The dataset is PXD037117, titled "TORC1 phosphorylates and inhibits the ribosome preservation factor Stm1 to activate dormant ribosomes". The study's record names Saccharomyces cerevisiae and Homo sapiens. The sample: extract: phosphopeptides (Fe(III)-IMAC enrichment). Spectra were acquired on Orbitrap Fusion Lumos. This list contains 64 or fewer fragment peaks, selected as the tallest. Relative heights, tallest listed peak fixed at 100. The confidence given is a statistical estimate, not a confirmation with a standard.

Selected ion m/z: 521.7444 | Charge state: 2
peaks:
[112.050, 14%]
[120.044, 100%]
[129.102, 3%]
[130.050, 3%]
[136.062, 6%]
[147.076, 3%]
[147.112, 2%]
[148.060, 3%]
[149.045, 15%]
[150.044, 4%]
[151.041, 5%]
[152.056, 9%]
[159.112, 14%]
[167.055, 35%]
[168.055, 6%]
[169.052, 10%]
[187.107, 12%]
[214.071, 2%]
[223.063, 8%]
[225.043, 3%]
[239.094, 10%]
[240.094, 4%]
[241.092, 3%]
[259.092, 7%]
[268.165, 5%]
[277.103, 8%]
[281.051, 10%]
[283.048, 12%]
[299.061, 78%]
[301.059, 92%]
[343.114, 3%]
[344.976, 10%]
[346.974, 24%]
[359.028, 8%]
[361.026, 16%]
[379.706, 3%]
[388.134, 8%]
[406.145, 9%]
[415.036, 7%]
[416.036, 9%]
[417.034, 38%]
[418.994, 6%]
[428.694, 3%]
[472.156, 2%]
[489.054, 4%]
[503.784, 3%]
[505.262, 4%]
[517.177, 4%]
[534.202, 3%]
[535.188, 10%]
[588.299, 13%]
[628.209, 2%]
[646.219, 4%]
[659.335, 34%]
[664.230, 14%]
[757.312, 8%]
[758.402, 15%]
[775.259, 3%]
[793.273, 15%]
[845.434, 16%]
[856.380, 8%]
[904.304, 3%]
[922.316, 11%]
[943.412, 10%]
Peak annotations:
y1 +K 147.112
y4 +EQT 505.262
y6 +AT(+79.97) 757.312
y7 +V 856.380
y7^2 428.694
y8 +S 943.412
b2 +VS 187.107
y1-H2O 129.102
y5-H3PO4 588.299
y6-H3PO4 659.335
y7-H3PO4 758.402
y7-H3PO4^2 379.706
y8-H3PO4 845.434
b3-H2O 268.165
a2 159.112
Top candidate: VSVAT(+79.97)EQTK
Confidence in the match: 60%
Runners-up: VSVATEQT(+79.97)K (40%)